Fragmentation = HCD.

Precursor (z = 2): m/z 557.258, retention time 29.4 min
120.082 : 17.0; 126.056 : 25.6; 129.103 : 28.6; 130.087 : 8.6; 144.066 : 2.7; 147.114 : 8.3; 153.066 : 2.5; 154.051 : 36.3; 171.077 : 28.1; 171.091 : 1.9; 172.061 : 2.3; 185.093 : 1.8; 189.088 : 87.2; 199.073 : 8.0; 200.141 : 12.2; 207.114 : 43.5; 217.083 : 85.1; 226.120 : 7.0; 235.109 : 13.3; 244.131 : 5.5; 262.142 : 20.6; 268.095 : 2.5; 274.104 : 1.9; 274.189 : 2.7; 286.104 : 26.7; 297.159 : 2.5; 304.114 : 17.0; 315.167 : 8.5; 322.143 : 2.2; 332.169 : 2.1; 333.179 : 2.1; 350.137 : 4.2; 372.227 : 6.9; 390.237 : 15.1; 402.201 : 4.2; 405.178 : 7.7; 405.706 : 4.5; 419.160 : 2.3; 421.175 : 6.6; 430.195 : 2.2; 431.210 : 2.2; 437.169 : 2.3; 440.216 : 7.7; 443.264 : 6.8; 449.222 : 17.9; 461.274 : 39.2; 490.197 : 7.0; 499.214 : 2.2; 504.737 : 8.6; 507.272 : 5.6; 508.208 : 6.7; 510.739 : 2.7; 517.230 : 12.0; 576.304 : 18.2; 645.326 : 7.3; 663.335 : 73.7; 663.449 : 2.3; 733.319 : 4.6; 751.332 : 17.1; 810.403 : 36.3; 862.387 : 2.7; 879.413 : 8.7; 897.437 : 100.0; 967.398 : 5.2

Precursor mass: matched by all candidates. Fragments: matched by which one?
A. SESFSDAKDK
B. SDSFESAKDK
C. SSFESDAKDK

Which one? A, SESFSDAKDK. The b and y ion matches total 14 for A, 6 for B and 9 for C.

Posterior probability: 99%
Assignments: y1 = 147.114 | y2 = 262.142 | y3 = 390.237 | y4 = 461.274 | y5 = 576.304 | y6 = 663.335 | y6++ = 332.169 | y7 = 810.403 | y7++ = 405.706 | y8 = 897.437 | y8++ = 449.222 | b2 = 217.083 | b3 = 304.114 | b9 = 967.398 | y1-H2O = 129.103 | y1-NH3 = 130.087 | y2-H2O = 244.131 | y3-H2O = 372.227 | y4-H2O = 443.264 | y6-H2O = 645.326 | y8-H2O++ = 440.216 | y9-H2O++ = 504.737 | b2-H2O = 199.073 | b3-H2O = 286.104 | a2 = 189.088 | int(AK) = 200.141 | int(SF-CO) = 207.114 | int(SF) = 235.109 | int(SDA) = 274.104 | int(DAK) = 315.167 | int(SFS) = 322.143 | int(FSD) = 350.137 | int(SDAK) = 402.201 | int(FSDA) = 421.175 | int(DAKD) = 430.195 | int(SFSD) = 437.169 | F immonium = 120.082